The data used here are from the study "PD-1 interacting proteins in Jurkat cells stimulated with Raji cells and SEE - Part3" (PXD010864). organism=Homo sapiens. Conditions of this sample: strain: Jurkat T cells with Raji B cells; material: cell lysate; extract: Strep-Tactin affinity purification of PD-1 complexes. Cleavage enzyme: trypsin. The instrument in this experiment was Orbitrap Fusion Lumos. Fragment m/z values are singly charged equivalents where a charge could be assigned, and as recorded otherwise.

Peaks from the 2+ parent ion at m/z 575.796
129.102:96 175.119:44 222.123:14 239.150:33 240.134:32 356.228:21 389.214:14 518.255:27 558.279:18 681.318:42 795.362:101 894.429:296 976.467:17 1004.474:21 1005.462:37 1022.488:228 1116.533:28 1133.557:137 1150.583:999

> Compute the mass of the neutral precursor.
The value is 1149.577 Da, the product of (m/z − 1.00728) and 2.

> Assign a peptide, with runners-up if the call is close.
KQVNYEVDR
Confidence in the match: 0.99

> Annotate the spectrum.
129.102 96 none
175.119 44 y1+
222.123 14 none
239.150 33 b2-H2O+
240.134 32 b2-NH3+
356.228 21 b3+
389.214 14 y3+
518.255 27 y4+
558.279 18 none
681.318 42 y5+
795.362 101 y6+
894.429 296 y7+
976.467 17 b8+
1004.474 21 y8-H2O+
1005.462 37 y8-NH3+
1022.488 228 y8+
1116.533 28 none
1133.557 137 none
1150.583 999 precursor+